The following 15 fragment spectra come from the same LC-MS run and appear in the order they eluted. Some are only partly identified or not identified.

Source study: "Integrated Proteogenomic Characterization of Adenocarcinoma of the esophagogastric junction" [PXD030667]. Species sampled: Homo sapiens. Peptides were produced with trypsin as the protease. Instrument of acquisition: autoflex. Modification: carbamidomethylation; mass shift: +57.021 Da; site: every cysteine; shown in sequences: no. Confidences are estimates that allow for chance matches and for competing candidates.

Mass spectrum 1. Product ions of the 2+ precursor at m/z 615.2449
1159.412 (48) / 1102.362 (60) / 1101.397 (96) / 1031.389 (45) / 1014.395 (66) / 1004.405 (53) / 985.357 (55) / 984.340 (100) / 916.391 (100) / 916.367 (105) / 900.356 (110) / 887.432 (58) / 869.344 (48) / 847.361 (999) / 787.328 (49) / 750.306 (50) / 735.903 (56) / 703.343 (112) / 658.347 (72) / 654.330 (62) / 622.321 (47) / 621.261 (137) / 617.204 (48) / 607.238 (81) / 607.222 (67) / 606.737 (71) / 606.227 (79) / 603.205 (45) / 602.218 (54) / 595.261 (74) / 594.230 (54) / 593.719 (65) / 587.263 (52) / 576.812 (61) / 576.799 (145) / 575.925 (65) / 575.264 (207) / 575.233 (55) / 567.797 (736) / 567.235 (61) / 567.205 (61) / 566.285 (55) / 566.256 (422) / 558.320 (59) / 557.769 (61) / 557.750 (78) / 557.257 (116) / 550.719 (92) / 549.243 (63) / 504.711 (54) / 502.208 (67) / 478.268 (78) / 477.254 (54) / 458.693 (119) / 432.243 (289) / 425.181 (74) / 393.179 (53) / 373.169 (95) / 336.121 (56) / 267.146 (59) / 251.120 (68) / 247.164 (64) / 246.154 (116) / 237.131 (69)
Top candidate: KSS[+79.9663]PEMEDAR, probability 95%
Calculated mass: 1228.4795 Da
Bonds covered: 5 of 9
Annotated peaks: 847.361 (y7), 566.256 (precursor-H3PO4^2), 621.261 (y5), 458.693 (y8-H3PO4^2), 246.154 (y2), 916.391 (y8-H3PO4), 984.340 (b8), 1101.397 (y9), 607.238 (precursor-NH3^2+i), 606.737 (precursor-NH3^2), 502.208 (y9-H3PO4^2), 750.306 (y6)

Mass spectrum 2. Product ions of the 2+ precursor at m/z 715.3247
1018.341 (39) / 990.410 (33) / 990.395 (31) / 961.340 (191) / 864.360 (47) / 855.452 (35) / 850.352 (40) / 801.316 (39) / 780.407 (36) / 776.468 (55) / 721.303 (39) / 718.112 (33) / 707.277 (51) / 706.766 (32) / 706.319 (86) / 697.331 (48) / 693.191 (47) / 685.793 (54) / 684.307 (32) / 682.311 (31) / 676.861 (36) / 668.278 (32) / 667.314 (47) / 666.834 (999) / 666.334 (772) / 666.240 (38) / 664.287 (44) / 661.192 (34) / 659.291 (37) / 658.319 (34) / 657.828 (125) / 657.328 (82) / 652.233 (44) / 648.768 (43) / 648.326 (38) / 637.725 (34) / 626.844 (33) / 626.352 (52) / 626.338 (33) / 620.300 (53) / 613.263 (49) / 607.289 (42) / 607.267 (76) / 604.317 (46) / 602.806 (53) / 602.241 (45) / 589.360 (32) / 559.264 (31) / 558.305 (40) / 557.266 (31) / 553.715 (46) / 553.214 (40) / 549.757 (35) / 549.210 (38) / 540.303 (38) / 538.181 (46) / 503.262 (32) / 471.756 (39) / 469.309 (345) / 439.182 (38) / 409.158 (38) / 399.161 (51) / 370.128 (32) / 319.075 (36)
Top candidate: [-17.0265]-QSNS[+79.9663]SSGLHPPKK, probability 35% or [-17.0265]-QSNSSS[+79.9663]GLHPPKK, probability 20% or [-17.0265]-QSNSS[+79.9663]SGLHPPKK, probability 20% or [-17.0265]-QS[+79.9663]NSSSGLHPPKK, probability 10%
These differ only in where the modification sits.
Annotated peaks, assuming the first: 666.834 (precursor-H3PO4^2+i), 666.334 (precursor-H3PO4^2), 469.309 (y4), 961.340 (b9), 706.319 (precursor-H2O^2), 776.468 (y7), 693.191 (b7-H2O), 607.289 (y11-H2O^2), 559.264 (y10^2)

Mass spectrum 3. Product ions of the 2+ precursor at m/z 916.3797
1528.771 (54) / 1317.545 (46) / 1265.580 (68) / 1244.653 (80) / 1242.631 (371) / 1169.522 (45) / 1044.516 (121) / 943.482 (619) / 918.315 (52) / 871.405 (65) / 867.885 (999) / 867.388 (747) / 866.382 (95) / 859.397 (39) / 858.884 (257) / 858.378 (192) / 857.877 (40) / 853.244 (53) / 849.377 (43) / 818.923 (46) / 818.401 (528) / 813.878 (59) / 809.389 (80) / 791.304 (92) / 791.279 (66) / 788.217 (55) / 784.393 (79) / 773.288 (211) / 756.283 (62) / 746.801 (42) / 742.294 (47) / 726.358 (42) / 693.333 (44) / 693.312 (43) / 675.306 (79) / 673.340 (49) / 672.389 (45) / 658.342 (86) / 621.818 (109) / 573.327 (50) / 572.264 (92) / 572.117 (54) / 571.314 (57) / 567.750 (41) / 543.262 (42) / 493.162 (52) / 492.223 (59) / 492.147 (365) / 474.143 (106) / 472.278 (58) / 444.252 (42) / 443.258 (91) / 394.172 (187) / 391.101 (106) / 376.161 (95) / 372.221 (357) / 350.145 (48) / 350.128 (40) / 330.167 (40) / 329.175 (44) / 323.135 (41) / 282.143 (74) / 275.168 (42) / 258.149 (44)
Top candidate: S[+79.9663]PGS[+79.9663]TPTTPTSSQAPQK, probability 60% or S[+79.9663]PGST[+79.9663]PTTPTSSQAPQK, probability 35%
These differ only in where the modification sits.
Annotated peaks, assuming the first: 867.885 (precursor-H3PO4^2+i), 867.388 (precursor-H3PO4^2), 943.482 (y9), 1242.631 (y12), 492.147 (b5-H3PO4), 372.221 (y3), 1044.516 (y10), 621.818 (y12^2), 391.101 (b4-H3PO4), 572.264 (int(PTSSQA)), 791.304 (b8-H3PO4), 443.258 (y4), 658.342 (y6), 571.314 (y5), 788.217 (b7), 572.117 (b5-H2O), 258.149 (y2-NH3), 275.168 (y2)

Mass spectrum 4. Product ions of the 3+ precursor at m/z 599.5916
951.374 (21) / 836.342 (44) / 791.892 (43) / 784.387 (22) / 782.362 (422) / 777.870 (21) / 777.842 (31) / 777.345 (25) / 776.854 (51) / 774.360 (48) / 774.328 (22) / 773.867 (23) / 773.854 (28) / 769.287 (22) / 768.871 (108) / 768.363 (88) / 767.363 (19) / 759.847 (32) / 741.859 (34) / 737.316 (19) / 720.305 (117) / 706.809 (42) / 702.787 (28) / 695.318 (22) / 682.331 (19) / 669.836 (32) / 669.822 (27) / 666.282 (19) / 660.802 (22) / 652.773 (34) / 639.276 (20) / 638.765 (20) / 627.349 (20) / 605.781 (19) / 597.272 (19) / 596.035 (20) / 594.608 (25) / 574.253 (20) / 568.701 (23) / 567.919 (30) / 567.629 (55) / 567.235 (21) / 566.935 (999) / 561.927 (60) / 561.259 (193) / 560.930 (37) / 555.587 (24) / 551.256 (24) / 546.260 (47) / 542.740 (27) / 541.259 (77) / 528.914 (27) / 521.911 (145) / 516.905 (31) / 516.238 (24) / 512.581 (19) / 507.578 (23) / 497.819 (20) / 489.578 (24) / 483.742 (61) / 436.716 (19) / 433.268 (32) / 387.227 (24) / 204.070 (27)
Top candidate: YS[+79.9663]QKEDRYEEEIK, probability 98%
Calculated mass: 1795.7666 Da
Bonds covered: 5 of 12
Annotated peaks: 566.935 (precursor-H3PO4^3), 720.305 (b11-H3PO4^2), 768.871 (y12-H3PO4^2+i), 768.363 (y12-H3PO4^2), 541.259 (y8^2), 483.742 (y7^2), 776.854 (b12-H3PO4^2), 669.836 (y10^2), 769.287 (b11^2), 597.272 (y9-NH3^2), 605.781 (y9^2)

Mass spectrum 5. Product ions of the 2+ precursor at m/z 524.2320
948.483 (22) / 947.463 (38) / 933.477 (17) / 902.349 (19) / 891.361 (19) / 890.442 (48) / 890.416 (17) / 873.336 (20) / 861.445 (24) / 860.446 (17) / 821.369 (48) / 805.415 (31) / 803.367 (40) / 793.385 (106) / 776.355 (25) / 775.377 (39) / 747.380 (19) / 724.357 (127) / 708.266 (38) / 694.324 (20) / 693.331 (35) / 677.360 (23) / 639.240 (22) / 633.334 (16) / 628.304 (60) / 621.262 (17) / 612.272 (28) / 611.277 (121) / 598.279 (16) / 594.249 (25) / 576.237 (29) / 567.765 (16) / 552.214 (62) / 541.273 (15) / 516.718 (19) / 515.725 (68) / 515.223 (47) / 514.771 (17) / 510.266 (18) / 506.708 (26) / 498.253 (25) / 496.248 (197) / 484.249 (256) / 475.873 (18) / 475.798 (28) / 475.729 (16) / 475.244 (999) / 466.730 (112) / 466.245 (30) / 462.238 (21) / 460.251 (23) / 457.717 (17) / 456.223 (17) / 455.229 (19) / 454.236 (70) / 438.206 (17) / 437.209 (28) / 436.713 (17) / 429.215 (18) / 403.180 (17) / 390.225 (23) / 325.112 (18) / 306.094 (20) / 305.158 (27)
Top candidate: RS[+79.9663]IDSSFR, probability 99%
Calculated mass: 1046.4546 Da
Bonds covered: 6 of 7
Annotated peaks: 475.244 (precursor-H3PO4^2), 496.248 (y4), 724.357 (y6), 611.277 (y5), 793.385 (y7-H3PO4), 454.236 (b4-H3PO4), 515.725 (precursor-NH3^2), 552.214 (b4), 628.304 (b6-H3PO4), 515.223 (precursor-H2O^2), 775.377 (b7-H3PO4), 708.266 (b6-H2O), 305.158 (y2-NH3), 594.249 (y5-NH3), 639.240 (b5), 873.336 (b7), 306.094 (b2-H2O), 891.361 (y7), 403.180 (int(IDSS)), 541.273 (b5-H3PO4)

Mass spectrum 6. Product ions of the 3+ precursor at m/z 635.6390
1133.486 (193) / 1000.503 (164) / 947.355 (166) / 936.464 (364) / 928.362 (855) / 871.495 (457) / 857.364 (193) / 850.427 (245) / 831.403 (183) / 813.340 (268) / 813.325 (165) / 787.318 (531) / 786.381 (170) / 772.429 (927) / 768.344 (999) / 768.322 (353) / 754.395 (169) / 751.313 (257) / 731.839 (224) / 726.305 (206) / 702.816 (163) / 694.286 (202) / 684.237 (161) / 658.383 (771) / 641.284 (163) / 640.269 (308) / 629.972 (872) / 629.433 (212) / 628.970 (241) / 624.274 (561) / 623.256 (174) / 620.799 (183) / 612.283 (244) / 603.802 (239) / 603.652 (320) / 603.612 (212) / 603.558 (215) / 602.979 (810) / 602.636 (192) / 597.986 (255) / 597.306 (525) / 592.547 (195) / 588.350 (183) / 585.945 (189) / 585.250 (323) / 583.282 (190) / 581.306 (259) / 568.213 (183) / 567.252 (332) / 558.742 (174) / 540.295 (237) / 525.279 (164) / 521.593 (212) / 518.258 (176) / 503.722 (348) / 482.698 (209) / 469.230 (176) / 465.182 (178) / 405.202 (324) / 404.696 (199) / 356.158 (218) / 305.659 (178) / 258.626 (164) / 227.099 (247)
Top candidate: ILTSVGSNVS[+79.9663]FHCIYK, probability 50% or ILTSVGSNVSFHCIY[+79.9663]K, probability 20%
These differ only in where the modification sits.
Annotated peaks, assuming the first: 772.429 (b8), 629.972 (precursor-NH3^3), 602.979 (precursor-H3PO4^3), 658.383 (b7), 624.274 (y9^2), 871.495 (b9), 567.252 (y8^2), 1133.486 (y8), 518.258 (y8-H3PO4^2), 558.742 (y8-NH3^2)

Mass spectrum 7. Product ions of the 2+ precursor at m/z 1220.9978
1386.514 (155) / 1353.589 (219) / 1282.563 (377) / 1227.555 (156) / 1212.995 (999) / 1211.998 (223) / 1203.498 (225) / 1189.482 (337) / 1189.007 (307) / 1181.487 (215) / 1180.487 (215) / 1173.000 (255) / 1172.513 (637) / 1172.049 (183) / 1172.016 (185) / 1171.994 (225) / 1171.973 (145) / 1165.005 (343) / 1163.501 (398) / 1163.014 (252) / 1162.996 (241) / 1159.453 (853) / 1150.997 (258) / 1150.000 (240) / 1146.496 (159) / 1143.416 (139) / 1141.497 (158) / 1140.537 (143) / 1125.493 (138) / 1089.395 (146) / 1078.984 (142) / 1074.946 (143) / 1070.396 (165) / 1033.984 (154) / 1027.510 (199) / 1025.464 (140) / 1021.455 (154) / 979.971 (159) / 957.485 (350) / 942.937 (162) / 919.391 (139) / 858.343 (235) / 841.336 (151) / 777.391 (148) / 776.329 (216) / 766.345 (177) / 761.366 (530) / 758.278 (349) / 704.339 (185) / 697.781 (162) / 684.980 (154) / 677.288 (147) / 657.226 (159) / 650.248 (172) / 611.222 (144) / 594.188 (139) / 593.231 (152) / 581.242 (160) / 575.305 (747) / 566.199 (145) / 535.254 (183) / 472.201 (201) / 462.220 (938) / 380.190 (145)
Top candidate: EM[+15.9949]EHNTVCAAGTS[+79.9663]PVGEIGEEK, probability 80% or EM[+15.9949]EHNTVCAAGT[+79.9663]SPVGEIGEEK, probability 10%
These differ only in where the modification sits.
Annotated peaks, assuming the first: 462.220 (y4), 1159.453 (b10), 575.305 (y5), 761.366 (y7), 1282.563 (y12), 957.485 (y9), 758.278 (b6), 1189.007 (precursor-CH4SO^2), 1211.998 (precursor-H2O^2), 1353.589 (y13), 704.339 (y6), 1172.016 (precursor-H3PO4^2), 650.248 (b12-H2O^2), 1070.396 (b9-H2O), 657.226 (b5), 1386.514 (b13-H3PO4), 1033.984 (y20-H3PO4^2), 593.231 (b5-CH4SO), 677.288 (y13^2)

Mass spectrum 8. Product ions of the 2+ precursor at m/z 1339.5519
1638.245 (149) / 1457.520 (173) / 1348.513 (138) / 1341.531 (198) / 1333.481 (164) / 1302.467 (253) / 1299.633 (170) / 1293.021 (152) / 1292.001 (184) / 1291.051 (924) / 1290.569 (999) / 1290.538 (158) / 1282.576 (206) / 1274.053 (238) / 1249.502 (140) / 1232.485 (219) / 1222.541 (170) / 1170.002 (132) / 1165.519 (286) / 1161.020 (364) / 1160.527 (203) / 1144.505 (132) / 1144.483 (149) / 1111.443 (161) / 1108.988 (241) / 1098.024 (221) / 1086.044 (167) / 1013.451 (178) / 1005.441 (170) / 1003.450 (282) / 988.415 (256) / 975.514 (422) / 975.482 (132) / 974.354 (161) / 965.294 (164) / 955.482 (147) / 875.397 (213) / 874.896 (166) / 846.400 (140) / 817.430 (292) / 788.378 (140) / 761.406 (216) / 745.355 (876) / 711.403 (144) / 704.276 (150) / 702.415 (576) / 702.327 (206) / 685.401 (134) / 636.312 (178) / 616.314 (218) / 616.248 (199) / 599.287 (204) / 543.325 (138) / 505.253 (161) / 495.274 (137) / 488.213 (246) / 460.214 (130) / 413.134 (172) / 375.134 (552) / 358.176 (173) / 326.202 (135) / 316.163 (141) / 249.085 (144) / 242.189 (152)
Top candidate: MENLKEEEDDDS[+79.9663]STASDSDVLIR, probability 50% or MENLKEEEDDDSST[+79.9663]ASDSDVLIR, probability 25% or MENLKEEEDDDSS[+79.9663]TASDSDVLIR, probability 20%
These differ only in where the modification sits.
Annotated peaks, assuming the first: 1290.569 (precursor-H3PO4^2), 745.355 (b6), 702.415 (y6), 375.134 (b3), 975.514 (y9), 1161.020 (y21-H3PO4^2+i), 817.430 (y7), 1003.450 (b8), 488.213 (b4), 1274.053 (y22^2), 616.314 (b5), 599.287 (b5-NH3), 1160.527 (y21-H3PO4^2), 1348.513 (b11), 685.401 (y6-NH3)

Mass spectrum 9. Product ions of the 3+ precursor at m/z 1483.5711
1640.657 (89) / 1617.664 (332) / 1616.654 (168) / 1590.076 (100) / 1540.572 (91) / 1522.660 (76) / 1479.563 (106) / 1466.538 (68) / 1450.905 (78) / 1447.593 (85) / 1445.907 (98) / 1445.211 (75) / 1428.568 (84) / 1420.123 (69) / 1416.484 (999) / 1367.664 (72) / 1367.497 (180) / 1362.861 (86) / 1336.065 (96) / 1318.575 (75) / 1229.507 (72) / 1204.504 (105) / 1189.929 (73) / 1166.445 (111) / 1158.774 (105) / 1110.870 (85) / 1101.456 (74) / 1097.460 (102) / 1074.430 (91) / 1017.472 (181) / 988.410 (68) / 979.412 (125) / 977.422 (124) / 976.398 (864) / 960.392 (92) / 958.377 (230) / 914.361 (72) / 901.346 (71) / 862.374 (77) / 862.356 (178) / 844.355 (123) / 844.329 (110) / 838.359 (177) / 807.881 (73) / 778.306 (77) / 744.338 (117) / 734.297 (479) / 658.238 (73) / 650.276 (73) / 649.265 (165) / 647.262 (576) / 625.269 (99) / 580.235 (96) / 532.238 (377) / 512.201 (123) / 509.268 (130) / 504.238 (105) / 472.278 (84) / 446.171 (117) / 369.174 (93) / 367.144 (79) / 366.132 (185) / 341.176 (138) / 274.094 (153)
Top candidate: [-17.0265]-QSGLYDSQNPPTVNNCAQDRES[+79.9663]PDGS[+79.9663]YTEEQSQESEMK, probability 15% or [-17.0265]-QSGLYDSQNPPTVNNCAQDRES[+79.9663]PDGSYT[+79.9663]EEQSQESEMK, probability 15% or [-17.0265]-QSGLYDSQNPPTVNNCAQDRES[+79.9663]PDGSY[+79.9663]TEEQSQESEMK, probability 5%
These differ only in where the modification sits.
Annotated peaks, assuming the first: 976.398 (b9), 647.262 (b6), 734.297 (b7), 532.238 (b5), 862.356 (b8), 838.359 (y7), 509.268 (int(PPTVN)), 369.174 (b4), 1110.870 (y18^2), 1450.905 (precursor-H3PO4^3)

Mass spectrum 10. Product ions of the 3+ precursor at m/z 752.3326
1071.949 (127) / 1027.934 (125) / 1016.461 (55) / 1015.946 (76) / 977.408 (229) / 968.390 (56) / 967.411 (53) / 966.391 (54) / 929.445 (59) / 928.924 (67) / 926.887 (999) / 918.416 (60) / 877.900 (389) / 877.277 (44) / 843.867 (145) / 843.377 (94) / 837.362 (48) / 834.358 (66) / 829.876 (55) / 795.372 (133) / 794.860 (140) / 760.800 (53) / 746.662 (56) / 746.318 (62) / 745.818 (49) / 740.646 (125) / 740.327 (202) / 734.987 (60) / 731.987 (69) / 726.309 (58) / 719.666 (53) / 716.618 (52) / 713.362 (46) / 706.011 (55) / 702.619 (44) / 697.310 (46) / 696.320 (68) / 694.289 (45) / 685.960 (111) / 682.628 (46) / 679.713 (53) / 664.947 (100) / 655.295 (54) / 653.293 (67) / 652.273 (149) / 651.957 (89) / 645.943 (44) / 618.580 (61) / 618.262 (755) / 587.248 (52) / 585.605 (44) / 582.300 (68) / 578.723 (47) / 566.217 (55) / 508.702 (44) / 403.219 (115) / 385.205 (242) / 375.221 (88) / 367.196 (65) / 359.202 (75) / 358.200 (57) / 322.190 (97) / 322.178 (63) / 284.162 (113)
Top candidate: LSTTPS[+79.9663]PTSSLHEDGVEDFR, probability 80%
Annotated peaks: 926.887 (y16^2), 877.900 (y16-H3PO4^2), 385.205 (b4-H2O), 977.408 (y17^2), 794.860 (y14^2), 1027.934 (y18^2), 403.219 (b4), 284.162 (b3-H2O), 322.190 (y2), 375.221 (a4), 746.318 (precursor-H2O^3), 918.416 (b18-H3PO4^2), 746.662 (precursor-NH3^3), 719.666 (precursor-H3PO4^3), 967.411 (b18^2), 837.362 (y7)

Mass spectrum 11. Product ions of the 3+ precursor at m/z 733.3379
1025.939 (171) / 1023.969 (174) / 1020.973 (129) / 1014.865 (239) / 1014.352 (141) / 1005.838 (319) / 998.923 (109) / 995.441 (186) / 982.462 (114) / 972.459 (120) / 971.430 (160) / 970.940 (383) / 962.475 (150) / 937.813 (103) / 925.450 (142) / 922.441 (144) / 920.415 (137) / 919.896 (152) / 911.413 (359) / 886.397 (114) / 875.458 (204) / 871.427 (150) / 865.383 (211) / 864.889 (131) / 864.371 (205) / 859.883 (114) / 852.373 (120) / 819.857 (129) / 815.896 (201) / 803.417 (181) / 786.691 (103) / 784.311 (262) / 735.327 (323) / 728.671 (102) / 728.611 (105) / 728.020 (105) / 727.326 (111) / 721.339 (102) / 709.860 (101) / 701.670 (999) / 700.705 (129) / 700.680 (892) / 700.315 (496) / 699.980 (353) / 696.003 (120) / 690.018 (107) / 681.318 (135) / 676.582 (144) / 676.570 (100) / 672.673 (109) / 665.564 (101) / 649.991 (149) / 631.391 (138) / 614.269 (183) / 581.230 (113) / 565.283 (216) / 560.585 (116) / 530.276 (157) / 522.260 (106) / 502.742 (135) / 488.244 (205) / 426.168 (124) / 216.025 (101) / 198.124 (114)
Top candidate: GTVNVTREDS[+79.9663]PSEDPVFLR, probability 90%
Calculated mass: 2197.0052 Da
Bonds covered: 7 of 18
Annotated peaks: 700.680 (precursor-H3PO4^3), 970.940 (y16^2), 735.327 (b14-H3PO4^2), 784.311 (b14^2), 864.371 (y14^2), 875.458 (y7), 530.276 (y9^2), 962.475 (y8), 631.391 (y5), 972.459 (b9), 727.326 (precursor-H2O^3)

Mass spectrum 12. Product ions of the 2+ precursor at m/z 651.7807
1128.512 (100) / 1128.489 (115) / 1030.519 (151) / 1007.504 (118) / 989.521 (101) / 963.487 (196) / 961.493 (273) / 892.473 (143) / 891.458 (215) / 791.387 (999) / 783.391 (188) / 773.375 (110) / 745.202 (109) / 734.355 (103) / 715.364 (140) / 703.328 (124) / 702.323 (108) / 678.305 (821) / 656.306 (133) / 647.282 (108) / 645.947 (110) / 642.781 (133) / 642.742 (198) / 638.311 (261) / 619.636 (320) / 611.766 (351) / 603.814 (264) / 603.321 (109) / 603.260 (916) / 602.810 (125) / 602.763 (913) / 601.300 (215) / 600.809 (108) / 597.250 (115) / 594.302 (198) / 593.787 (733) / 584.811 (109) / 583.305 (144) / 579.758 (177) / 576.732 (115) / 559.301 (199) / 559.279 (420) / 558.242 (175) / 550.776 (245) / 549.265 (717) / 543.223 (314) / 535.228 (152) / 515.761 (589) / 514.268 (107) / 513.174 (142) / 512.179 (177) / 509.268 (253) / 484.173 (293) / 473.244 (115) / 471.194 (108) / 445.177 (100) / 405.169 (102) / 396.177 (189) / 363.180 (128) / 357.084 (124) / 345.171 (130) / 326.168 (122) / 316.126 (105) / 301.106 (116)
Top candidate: SSS[+79.9663]GLLEWESK, probability 99%
Calculated mass: 1301.5541 Da
Bonds covered: 6 of 10
Annotated peaks: 791.387 (y6), 678.305 (y5), 549.265 (y4), 515.761 (y9-H3PO4^2), 559.279 (y10-H3PO4^2), 961.493 (y8), 512.179 (b5), 1030.519 (y9-H3PO4), 642.781 (precursor-H2O^2), 345.171 (y3-H2O), 363.180 (y3), 1128.489 (y9), 773.375 (y6-H2O)

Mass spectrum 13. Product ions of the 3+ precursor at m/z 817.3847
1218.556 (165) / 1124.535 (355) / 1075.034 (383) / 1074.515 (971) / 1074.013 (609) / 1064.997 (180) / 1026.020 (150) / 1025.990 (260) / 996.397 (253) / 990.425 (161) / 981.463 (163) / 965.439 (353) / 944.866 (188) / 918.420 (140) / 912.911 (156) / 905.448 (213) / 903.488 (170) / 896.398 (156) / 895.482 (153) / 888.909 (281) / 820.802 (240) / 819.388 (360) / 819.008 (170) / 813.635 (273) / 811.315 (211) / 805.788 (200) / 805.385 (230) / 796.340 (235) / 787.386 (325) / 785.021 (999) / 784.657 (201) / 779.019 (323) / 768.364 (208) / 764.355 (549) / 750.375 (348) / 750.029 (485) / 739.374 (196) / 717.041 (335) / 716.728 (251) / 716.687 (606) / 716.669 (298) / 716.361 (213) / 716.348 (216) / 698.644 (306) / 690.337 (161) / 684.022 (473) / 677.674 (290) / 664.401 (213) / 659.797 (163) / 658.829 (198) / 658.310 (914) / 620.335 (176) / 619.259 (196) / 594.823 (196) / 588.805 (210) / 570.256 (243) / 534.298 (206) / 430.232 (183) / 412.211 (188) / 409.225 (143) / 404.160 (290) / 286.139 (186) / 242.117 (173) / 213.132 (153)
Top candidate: TTTPPPSQIPDPPFSS[+79.9663]PITPHR, probability 55% or TTTPPPSQIPDPPFS[+79.9663]SPITPHR, probability 20% or TTTPPPSQIPDPPFSSPIT[+79.9663]PHR, probability 15%
These differ only in where the modification sits.
Annotated peaks, assuming the first: 1074.515 (y19^2+i), 658.310 (y11^2), 1074.013 (y19^2), 764.355 (y13^2), 750.029 (y20^3), 1124.535 (y20^2), 716.348 (y19^3), 286.139 (b3-H2O), 1064.997 (y19-H2O^2), 1218.556 (y10), 409.225 (y3)

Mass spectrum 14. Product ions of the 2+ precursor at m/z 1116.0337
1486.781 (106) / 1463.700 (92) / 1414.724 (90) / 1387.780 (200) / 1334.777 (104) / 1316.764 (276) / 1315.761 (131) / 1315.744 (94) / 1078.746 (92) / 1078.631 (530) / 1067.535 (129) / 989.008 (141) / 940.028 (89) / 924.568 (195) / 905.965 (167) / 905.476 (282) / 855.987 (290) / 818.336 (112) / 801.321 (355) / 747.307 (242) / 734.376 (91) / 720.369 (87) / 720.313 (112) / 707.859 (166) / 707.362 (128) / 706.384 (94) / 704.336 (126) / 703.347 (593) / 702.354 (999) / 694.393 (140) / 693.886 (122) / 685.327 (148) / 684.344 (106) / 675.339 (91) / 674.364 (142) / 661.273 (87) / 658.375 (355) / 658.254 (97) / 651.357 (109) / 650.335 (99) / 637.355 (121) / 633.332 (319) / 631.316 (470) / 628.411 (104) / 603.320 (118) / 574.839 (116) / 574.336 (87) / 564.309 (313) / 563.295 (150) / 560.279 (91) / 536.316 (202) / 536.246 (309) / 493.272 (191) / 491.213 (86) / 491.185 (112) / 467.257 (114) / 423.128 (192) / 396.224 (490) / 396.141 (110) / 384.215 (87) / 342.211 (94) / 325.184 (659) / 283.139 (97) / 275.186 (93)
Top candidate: S[+79.9663]SPAPNLAPAS[+79.9663]PGPAQLQLVR, probability 55% or SS[+79.9663]PAPNLAPAS[+79.9663]PGPAQLQLVR, probability 30%
These differ only in where the modification sits.
Annotated peaks, assuming the first: 325.184 (int(PNL)), 1078.631 (y10), 396.224 (int(APNL)), 658.375 (y13-H3PO4^2), 801.321 (b8-NH3), 564.309 (int(PAPNLA)), 536.246 (b6-H3PO4), 855.987 (y17-H3PO4^2), 747.307 (b7), 924.568 (y8), 423.128 (b4), 493.272 (int(PAPNL)), 707.859 (y13^2+i), 989.008 (y19^2), 694.393 (y14-H3PO4^2+i), 707.362 (y13^2), 693.886 (y14-H3PO4^2), 574.839 (y11-H3PO4^2+i), 818.336 (b8), 628.411 (y5), 650.335 (y12-NH3^2), 283.139 (int(APN)), 1315.744 (y13-H3PO4), 734.376 (y14-NH3^2), 940.028 (y19-H3PO4^2), 720.369 (b8-H3PO4), 574.336 (y11-H3PO4^2)

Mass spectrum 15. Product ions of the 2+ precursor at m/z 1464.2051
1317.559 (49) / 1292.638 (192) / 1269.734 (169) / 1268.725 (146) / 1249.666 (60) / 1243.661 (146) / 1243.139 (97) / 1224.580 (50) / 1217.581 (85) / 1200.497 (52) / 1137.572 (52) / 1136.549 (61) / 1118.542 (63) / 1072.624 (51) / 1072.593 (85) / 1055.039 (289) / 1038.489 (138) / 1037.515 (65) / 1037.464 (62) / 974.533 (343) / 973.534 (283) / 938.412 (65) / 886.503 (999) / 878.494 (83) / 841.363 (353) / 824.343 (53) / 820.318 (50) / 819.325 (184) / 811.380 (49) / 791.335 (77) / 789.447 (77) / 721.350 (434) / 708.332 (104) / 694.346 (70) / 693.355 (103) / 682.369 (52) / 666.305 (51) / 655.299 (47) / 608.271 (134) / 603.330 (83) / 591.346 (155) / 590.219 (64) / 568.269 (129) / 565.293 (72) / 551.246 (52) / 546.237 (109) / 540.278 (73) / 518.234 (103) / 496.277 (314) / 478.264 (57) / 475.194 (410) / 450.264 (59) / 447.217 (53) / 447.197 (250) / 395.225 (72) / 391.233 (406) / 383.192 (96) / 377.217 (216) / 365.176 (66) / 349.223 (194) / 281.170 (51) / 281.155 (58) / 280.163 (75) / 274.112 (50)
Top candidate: DSAAPS[+79.9663]PIPGADNLSADPVVSPPTSIPFK, probability 75% or DS[+79.9663]AAPSPIPGADNLSADPVVSPPTSIPFK, probability 10%
These differ only in where the modification sits.
Annotated peaks, assuming the first: 886.503 (y8), 721.350 (b8-H3PO4), 475.194 (int(PS[+79.9663]PI)), 391.233 (y3), 974.533 (y9+i), 496.277 (int(PPTSI)), 1055.039 (y21^2), 973.534 (y9), 819.325 (b8), 1269.734 (y12+i), 591.346 (y5), 1268.725 (y12), 608.271 (b7-H3PO4), 568.269 (int(PGADNL)), 1243.139 (y25-H3PO4^2), 383.192 (int(ADPV)), 1072.593 (y10), 791.335 (a8), 789.447 (y7)